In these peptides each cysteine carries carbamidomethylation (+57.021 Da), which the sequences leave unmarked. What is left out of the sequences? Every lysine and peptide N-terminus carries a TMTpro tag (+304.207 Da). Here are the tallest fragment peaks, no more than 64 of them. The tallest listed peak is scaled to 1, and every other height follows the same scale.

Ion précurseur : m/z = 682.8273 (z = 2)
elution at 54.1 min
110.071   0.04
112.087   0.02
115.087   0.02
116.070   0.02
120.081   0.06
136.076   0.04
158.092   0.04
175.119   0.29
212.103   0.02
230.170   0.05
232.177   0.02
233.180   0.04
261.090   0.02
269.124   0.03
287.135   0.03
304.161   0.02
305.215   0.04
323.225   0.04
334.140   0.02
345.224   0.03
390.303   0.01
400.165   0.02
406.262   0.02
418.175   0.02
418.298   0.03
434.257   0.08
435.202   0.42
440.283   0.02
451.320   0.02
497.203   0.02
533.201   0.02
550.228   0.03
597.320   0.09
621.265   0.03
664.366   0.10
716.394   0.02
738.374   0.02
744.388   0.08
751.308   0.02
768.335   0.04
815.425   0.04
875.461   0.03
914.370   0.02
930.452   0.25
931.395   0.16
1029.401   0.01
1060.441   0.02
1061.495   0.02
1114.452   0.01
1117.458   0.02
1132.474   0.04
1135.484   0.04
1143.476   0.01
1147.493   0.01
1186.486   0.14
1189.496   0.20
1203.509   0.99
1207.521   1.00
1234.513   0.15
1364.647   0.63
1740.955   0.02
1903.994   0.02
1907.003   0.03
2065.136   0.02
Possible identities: {"EYFADMER": 0.99}
Modified residues: only the fixed ones | Chemical formula: C54[13C]7H90N12[15N]2O19S | Bonds covered: 7 of 7 | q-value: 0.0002 | Measured neutral mass: 1363.640 Da
Explained peaks: y1 = 175.119 | y2 = 304.161 | y3 = 435.202 | y4 = 550.228 | y5 = 621.265 | y6 = 768.335 | y7 = 931.395 | b1 = 434.257 | b2 = 597.320 | b3 = 744.388 | b4 = 815.425 | b5 = 930.452 | b6 = 1061.495 | y1-NH3 = 158.092 | y2-NH3 = 287.135 | y3-NH3 = 418.175 | y4-NH3 = 533.201 | y6-NH3 = 751.308 | y7-NH3 = 914.370 | a1 = 406.262 | a3 = 716.394 | p = 1364.647 | internal-FAD = 334.140 | internal-YFAD = 497.203 | imm R-NH3 = 112.087 | imm F = 120.081 | imm Y = 136.076 | intact tag = 305.215

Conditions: The specimen is from Rattus norvegicus. The sample: material: hippocampus; time: aged (70 weeks old at start); tmt mix: ethanol gavage and water gavage rats; fraction: 14. Digest: trypsin. Acquisition instrument: Q Exactive HF.